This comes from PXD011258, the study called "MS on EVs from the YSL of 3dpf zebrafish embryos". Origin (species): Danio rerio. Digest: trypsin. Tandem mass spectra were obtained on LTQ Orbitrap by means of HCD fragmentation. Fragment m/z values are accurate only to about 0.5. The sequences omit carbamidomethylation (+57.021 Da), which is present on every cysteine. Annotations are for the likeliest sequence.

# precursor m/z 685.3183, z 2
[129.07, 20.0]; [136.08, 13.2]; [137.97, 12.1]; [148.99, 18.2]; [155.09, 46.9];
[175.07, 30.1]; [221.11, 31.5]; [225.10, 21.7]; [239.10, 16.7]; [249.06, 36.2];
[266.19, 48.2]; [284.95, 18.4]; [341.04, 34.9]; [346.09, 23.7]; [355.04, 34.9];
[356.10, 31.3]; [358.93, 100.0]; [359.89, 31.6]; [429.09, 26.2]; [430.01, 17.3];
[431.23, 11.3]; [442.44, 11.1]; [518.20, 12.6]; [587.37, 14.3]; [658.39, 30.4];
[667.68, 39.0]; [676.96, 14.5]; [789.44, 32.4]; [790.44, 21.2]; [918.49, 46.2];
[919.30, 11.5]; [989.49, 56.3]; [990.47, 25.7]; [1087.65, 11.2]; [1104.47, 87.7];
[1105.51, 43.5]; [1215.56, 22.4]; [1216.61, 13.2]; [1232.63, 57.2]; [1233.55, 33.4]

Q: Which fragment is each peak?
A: 175.07 -> y1, 249.06 -> b2-NH3, 266.19 -> b2, 587.37 -> y5, 658.39 -> y6, 789.44 -> y7, 790.44 -> y7 isotope, 918.49 -> y8, 919.30 -> y8 isotope, 989.49 -> y9, 990.47 -> y9 isotope, 1104.47 -> y10, 1105.51 -> y10 isotope, 1215.56 -> y11-NH3, 1216.61 -> y11-NH3 isotope, 1232.63 -> y11, 1233.55 -> y11 isotope

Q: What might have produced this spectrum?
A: HQDAEMAQNAVR [very strong]

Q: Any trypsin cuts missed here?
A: No missed sites.